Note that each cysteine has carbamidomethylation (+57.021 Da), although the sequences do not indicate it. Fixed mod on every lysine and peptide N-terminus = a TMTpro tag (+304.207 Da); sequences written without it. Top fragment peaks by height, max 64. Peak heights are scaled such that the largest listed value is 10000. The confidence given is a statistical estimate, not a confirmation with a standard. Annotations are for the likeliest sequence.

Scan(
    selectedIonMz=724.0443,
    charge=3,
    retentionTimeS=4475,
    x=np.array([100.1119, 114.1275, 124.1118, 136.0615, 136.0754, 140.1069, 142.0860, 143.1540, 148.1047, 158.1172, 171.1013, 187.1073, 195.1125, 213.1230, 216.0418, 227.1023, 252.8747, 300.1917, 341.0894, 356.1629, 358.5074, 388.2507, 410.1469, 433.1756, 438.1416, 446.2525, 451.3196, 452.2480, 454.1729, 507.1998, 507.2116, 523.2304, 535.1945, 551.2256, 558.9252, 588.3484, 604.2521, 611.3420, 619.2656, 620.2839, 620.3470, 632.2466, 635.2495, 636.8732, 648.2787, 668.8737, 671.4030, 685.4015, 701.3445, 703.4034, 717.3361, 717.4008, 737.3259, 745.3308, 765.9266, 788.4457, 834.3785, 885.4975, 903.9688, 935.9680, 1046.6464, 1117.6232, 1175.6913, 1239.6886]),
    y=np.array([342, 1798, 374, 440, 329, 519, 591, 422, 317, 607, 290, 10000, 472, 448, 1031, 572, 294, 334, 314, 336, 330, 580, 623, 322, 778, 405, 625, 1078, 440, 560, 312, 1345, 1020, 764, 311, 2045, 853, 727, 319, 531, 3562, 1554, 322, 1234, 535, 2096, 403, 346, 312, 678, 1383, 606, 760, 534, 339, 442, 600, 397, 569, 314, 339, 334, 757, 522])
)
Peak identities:
187.1073 → y2 +PA
300.1917 → y3 +L
737.3259 → y6 +PPY(+79.97)
834.3785 → y7 +P
452.2480 → b1 +M(+15.99)
1239.6886 → b5
620.3470 → b5²⁺
668.8737 → b6²⁺ +P
717.4008 → b7²⁺ +P
765.9266 → b8²⁺ +P
935.9680 → b10²⁺ +PY(+79.97)
1046.6464 → b4-CH4SO
1175.6913 → b5-CH4SO
611.3420 → b5-H2O²⁺
195.1125 → int. PP
227.1023 → int. PE
341.0894 → int. PY(+79.97)
438.1416 → int. PPY(+79.97)
454.1729 → int. PY(+79.97)L
535.1945 → int. PPPY(+79.97)
551.2256 → int. PPY(+79.97)L
632.2466 → int. PPPPY(+79.97)
648.2787 → int. PPPY(+79.97)L
745.3308 → int. PPPPY(+79.97)L
788.4457 → int. PEKE
885.4975 → int. PEKEP
136.0754 → immonium Y
216.0418 → immonium Y(ph)
Candidate peptides:
- M(+15.99)PEKEPPPPY(+79.97)LPA: 99%
PTMs: oxidation on M1 and phosphorylation on Y10; Formula: C85[13C]14H155N16[15N]4O29PS; Bonds covered: 7 of 12; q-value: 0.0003; From protein: Lysosomal-associated transmembrane protein 4A (LAPTM4A, Q15012); Organism: Homo sapiens

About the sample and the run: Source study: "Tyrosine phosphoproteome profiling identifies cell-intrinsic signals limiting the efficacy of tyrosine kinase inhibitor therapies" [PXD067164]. Sample organism: Homo sapiens. Recorded for this sample: material: cultured cancer cells; medium: RPMI-1640 with 10% FBS; extract: phosphotyrosine peptide immunoprecipitation then Fe-NTA enrichment. Digestion of the proteins employed trypsin. How were the spectra acquired? On Orbitrap Exploris 480, using HCD.